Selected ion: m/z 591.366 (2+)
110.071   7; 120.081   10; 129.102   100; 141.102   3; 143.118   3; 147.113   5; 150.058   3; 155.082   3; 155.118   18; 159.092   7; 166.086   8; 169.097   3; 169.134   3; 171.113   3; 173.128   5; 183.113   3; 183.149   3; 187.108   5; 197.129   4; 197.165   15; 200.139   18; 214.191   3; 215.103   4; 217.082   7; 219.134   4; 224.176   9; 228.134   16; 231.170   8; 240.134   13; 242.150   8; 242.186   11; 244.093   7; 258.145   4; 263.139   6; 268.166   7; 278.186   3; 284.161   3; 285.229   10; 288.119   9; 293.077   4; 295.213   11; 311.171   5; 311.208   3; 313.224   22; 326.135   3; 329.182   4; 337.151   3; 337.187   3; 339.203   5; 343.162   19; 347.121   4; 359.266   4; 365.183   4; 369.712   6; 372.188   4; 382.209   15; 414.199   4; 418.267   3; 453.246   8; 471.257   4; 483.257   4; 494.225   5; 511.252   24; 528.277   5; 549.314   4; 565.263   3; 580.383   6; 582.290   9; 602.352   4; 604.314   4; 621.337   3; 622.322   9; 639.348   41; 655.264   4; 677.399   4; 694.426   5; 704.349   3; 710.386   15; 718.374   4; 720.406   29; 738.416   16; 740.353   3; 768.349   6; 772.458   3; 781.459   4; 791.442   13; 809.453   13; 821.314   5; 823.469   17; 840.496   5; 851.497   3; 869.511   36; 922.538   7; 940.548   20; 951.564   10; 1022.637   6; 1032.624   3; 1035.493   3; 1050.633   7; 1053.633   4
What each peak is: {"231.170": "y2 +VL", "359.266": "y3 +K", "602.352": "y5 +NE", "772.458": "y7 +GL", "869.511": "y8 +P", "940.548": "y9 +A", "1053.633": "y10 +I", "242.186": "b2 +KI", "313.224": "b3 +A", "580.383": "b6 +PGL", "694.426": "b7 +N", "823.469": "b8 +E", "951.564": "b9 +K", "1050.633": "b10 +V", "851.497": "y8-H2O", "922.538": "y9-H2O", "224.176": "b2-H2O", "295.213": "b3-H2O", "677.399": "b7-NH3", "339.203": "b7-NH3^2+", "1032.624": "b10-H2O", "214.191": "a2", "285.229": "a3", "1022.637": "a10", "268.166": "int PGL", "372.188": "int NEK", "382.209": "int PGLN", "414.199": "int GLNE", "471.257": "int NEKV", "511.252": "int PGLNE", "639.348": "int PGLNEK"}
Likeliest peptide: KIAPGLNEKVL
ID confidence: 99%
Lower-ranked matches: none
Modifications: none
Elemental formula: C54H96N14O15
Monoisotopic mass: 1180.7180 Da
Explained intensity: 36%
Backbone bonds with an ion: 9 of 10
Source protein: Mitochondrial Ribosomal Protein, Small (mrps-30, O61818)
Taxon: Caenorhabditis elegans
Specificity: one end was not made by the enzyme
Order taken from the database: G5-L6

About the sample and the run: Origin (species): Caenorhabditis elegans. Experimental condition: strain: syp-4::ha(ie29); gfp::cosa-1(meIs8); genotype: HA-tagged SYP-4, GFP-tagged COSA-1; material: meiotic nuclei from germline; time: young adult (48 hours after L1); medium: peptone-enriched nematode growth medium with E. coli OP50; treatment: bait: anti-HA antibody (SYP-4::HA); extract: anti-HA immunoprecipitation, in-gel digestion. Proteins were digested with chymotrypsin.